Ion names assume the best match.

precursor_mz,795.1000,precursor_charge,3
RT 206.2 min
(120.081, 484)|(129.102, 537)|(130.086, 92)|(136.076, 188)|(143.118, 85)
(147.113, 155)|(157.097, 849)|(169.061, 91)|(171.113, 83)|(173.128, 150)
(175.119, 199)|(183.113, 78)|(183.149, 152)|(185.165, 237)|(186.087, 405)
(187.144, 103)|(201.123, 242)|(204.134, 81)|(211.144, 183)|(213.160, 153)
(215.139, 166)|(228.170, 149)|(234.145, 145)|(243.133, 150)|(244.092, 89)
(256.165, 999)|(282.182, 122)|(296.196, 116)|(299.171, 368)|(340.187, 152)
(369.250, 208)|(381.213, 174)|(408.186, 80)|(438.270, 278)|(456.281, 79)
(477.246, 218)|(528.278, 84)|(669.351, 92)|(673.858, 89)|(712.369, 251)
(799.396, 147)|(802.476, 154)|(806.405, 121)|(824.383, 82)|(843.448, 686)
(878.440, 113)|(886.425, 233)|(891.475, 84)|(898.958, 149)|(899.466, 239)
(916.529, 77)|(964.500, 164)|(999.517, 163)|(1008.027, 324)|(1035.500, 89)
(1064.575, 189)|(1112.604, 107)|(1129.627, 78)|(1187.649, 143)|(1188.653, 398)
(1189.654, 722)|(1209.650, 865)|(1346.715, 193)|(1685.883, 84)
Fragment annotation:
ion	m/z
y1	147.113
y2	234.145
y3	381.213
y4	528.278
y6	712.369
y7	799.396
y8	886.425
y9	999.517
y10	1112.604
y11	1209.650
y12	1346.715
y12 2+	673.858
y15	1685.883
y15 2+	843.448
y17 2+	964.500
y18 2+	1008.027
y19 2+	1064.575
b1	157.097
b2	256.165
b3	369.250
b4	456.281
y1-NH3	130.086
y16-H2O 2+	898.958
y16-NH3 2+	899.466
b4-H2O	438.270
a1	129.102
a2	228.170
internal LS-CO	173.128
internal LS-H2O	183.113
internal PL-CO	183.149
internal VL-CO	185.165
internal LS	201.123
internal PL	211.144
internal VL	213.160
internal LE-CO	215.139
internal LE	243.133
internal LEP	340.187
internal PLEH	477.246
Imm-F	120.081
Shortlist:
1. (carb)-LVLSLEPLEHPLISSPSFFSK: 0.99
Chemical formula: C112H175N25O32; Mass error: -2.2 ppm; Intensity explained: 71%; Bonds covered: 16 of 20; Protein match: Telomere-associated protein RIF1 (RIF1, Q5UIP0); Species: Homo sapiens; Order not fixed by the main ion series: L5-E6, P7-E9, P16-S17

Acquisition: The sample comes from Homo sapiens. The sample: run type: fraction series; strain: HEK293; material: cells; dose: 250 µg peptide; fraction: 03. The enzyme used for digestion was trypsin. The data were collected using HCD fragmentation.